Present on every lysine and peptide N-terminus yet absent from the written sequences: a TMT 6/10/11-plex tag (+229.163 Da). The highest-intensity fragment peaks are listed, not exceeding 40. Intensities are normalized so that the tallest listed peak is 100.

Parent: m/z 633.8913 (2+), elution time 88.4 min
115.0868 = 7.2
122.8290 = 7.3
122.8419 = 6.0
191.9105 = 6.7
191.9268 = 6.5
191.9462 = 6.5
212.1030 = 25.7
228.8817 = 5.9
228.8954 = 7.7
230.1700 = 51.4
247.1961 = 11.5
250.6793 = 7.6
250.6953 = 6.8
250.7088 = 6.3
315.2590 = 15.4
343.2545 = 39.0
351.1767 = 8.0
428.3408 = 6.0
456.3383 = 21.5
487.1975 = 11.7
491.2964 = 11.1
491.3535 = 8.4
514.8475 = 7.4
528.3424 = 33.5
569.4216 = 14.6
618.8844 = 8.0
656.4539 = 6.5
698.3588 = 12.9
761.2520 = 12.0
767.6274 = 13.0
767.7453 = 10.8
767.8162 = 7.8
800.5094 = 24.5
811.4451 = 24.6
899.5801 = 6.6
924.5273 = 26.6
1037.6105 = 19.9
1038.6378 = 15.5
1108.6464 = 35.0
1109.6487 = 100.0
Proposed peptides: {"LLLN[Deamidated]HISAR": "unlikely"}
Peak identities: {"tag ion": 230.17, "a1": 315.26, "b1": 343.25, "a2": 428.34, "b2": 456.34, "b3": 569.42, "y6": 698.36, "y7": 811.45, "y8": 924.53}

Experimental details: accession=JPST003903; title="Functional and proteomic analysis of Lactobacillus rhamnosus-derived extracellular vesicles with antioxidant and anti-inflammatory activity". The sample derives from Lacticaseibacillus rhamnosus. The digest was prepared with trypsin. The spectra were recorded with HCD fragmentation.